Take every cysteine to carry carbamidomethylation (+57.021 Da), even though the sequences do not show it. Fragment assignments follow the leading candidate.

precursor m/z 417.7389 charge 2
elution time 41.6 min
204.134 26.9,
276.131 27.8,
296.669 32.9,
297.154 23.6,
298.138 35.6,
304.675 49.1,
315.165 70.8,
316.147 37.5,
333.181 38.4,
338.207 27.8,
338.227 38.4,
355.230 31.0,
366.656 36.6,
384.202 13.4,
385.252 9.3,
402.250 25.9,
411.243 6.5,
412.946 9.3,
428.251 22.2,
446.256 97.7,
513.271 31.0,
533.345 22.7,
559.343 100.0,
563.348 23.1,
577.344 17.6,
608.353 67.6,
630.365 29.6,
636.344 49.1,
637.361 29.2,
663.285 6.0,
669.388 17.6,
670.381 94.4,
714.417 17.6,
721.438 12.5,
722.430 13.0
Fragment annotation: 204.134 y_2 | 333.181 y_3 | 446.256 y_4 | 559.343 y_5 | 276.131 b_2 | 315.165 y_3-H2O | 316.147 y_3-NH3 | 428.251 y_4-H2O | 669.388 y_6-H2O | 670.381 y_6-NH3 | 355.230 internal QLI
Interpretation: FQLIEGK, 95%
Modified residues: none | Molecular formula: C39H63N9O11 | Mass error: -1.7 ppm | Share of listed intensity explained: 47% | Bonds covered: 4 of 6 | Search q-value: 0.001 | Neutral mass: 833.463 Da | Order taken from the database: F1-Q2, G6-K7

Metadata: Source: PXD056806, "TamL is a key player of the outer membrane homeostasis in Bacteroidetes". Sample: Flavobacterium johnsoniae. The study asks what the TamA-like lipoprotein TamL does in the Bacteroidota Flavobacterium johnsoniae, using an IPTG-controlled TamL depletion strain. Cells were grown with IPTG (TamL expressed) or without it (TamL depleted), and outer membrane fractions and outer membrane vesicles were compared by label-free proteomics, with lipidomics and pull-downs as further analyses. Experimental condition: medium: CYE medium. The enzyme used for digestion was trypsin. Measured on timsTOF Pro.